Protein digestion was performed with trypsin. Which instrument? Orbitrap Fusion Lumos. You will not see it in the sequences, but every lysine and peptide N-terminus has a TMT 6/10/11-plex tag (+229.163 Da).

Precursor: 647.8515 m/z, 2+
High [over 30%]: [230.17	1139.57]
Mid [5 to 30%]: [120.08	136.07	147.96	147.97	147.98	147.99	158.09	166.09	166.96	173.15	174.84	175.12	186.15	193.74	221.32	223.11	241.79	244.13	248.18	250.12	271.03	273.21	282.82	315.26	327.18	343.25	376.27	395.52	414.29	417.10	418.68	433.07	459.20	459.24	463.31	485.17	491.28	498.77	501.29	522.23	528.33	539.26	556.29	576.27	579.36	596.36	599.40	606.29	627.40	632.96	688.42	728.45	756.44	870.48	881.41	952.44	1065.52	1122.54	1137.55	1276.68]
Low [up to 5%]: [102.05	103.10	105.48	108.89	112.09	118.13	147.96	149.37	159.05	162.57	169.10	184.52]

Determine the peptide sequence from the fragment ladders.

The precursor is at m/z 647.8515, its charge is 2+, and its neutral mass is 1293.688 Da.

Take water plus a proton (19.018) as the start and read the y series from the C-terminus:
y1 175.12: +156.10 = R
y ion 539.26: +364.14 = a gap of unknown composition
y ion 881.41: +342.15 = a gap of unknown composition
y ion 952.44: +71.03 = A
Step from the last y ion to MH+: 342.26 = L/I with the terminal +229.16

b-ion series, N-terminus onward, starting at 1.007 (a proton):
b1 343.25: +342.24 = L/I with the terminal +229.16
b2 414.29: +71.04 = A
b3 528.33: +114.04 = N
b4 627.40: +99.07 = V
b5 756.44: +129.04 = E
b6 870.48: +114.04 = N
From the final b ion to the whole peptide (MH+ minus water): 406.21 = a gap of unknown composition

Between the cleavages of b 870.48 and y 175.12, by the precursor mass: 250.10 = a gap that could be S + Y

The steps fix LANVEN<250.10>R, where a mass stands for residues that they leave open. Mass does not tell L from I, so L stands for either.

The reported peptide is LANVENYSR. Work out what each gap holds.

YS accounts for the 250.10 gap (calc. 250.095).
Total: 1293.688 Da calculated, 1293.688 Da from the precursor.

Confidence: 99%
Peak identities: 102.05: imm E, 112.09: imm R-NH3, 136.07: imm Y, 158.09: y1-NH3, 175.12: y1, 230.17: tag ion, 315.26: a1, 343.25: b1, 414.29: b2, 522.23: y4-NH3, 528.33: b3, 539.26: y4, 599.40: a4, 627.40: b4, 728.45: a5, 756.44: b5, 870.48: b6, 881.41: y7, 952.44: y8